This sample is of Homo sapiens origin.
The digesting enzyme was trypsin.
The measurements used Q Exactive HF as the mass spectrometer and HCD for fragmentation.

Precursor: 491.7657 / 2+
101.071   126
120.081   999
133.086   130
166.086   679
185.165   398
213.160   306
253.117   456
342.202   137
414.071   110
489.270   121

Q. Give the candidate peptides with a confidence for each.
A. IVEFLQSF, firm

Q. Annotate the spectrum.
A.
166.086 → y1
253.117 → y2
213.160 → b2
342.202 → b3
489.270 → b4
185.165 → a2
101.071 → Imm-Q
120.081 → Imm-F

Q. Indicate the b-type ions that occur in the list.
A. b2, b3 and b4.